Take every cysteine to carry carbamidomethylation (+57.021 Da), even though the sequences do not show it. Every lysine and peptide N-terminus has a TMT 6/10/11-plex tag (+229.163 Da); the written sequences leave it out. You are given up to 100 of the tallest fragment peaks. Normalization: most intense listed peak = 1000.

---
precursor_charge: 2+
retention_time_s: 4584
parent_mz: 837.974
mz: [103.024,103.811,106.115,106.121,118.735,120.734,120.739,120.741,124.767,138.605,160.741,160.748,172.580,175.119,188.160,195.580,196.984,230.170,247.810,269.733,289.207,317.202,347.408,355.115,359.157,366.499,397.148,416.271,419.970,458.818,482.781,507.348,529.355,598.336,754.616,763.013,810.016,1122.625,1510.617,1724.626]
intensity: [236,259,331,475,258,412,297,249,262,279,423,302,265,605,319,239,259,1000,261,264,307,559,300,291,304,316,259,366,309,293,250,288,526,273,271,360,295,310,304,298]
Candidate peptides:
#1 SVLMTEQQQLLR: fairly confident, 90%
Theoretical neutral mass: 1673.9337 Da | Intensity explained: 25% | Backbone bonds with an ion: 4 of 11 | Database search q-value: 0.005
Ions assigned: {"230.170": "cleaved tag", "175.119": "y1", "317.202": "b1", "529.355": "b3", "416.271": "b2", "289.207": "a1"}

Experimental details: The analysed material came from Drosophila melanogaster. Sample details: material: whole embryos; time: 3-5 h after egg laying (post-MZT); extract: iPOND streptavidin pull-down of EdU-labelled nascent chromatin; multiplexed conditions: EdU pulse and thymidine chase replicates. The sample was digested using trypsin. Precursor fragmentation: HCD.